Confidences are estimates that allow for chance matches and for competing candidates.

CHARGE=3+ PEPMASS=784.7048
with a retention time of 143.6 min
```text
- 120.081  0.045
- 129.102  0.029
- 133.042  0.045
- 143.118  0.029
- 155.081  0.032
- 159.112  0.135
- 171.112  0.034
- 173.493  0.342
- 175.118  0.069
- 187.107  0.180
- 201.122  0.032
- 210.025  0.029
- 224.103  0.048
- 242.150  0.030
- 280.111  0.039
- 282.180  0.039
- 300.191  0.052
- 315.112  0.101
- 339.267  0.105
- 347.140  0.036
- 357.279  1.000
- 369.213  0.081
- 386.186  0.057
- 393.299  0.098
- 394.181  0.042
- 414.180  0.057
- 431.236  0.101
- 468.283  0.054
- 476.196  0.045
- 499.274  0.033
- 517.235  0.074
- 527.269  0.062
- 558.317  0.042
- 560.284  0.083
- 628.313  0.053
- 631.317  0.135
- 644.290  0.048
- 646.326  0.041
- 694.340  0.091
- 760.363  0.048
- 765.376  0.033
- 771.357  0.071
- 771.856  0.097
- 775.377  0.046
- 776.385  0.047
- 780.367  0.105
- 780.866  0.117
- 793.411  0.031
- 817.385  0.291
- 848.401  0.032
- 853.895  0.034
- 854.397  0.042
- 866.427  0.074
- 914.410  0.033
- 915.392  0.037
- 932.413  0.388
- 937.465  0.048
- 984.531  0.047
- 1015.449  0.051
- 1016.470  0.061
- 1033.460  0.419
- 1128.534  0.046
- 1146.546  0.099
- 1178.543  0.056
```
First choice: SVLSVC(cam)FPGC(cam)VLTN(deam)GEAEQQR (confidence 0.99)
Mods: carbamidomethylation on C6, carbamidomethylation on C10 and deamidation on N14; Formula: C98H158N28O35S2; Intensity explained: 58%; Bond coverage: 13 of 20; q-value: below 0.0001; Precursor neutral mass: 2351.093 Da
Peak identities: y9 (1033.46) | y8 (932.41) | y7 (817.39) | b2 (187.11) | a2 (159.11) | y5 (631.32) | y14++ 13C (780.87) | y14++ (780.37) | y3 (431.24) | internal-PGC(cam) (315.11) | y10 (1146.55) | y14-NH3++ (771.86) | y4 (560.28) | b4-H2O (369.21) | y9++ (517.24) | y14-H2O++ (771.36) | y1 (175.12) | internal-PGC(cam)VL (527.27) | internal-PGC(cam)V (414.18) | b5-H2O (468.28) | b6-H2O (628.31) | b3 (300.19) | y9-H2O (1015.45) | y6 (760.36) | y10-H2O (1128.53) | b7-H2O (775.38) | imm(F) (120.08) | imm(C(cam)) (133.04) | y15++ 13C (854.40) | b6 (646.33) | b3-H2O (282.18) | y8-NH3 (915.39) | internal-SVC(cam) (347.14) | y15++ (853.90) | y8-H2O (914.41) | internal-PG (155.08) | internal-LS (201.12) | b7 (793.41)

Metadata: Origin (species): Mus musculus. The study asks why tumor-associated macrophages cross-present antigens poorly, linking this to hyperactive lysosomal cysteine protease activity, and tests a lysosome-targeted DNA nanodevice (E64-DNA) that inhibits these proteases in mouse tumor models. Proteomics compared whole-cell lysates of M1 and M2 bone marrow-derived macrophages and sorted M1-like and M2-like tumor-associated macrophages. The enzyme used for digestion was trypsin. The instrument was Orbitrap Fusion Lumos, and the fragmentation method was HCD.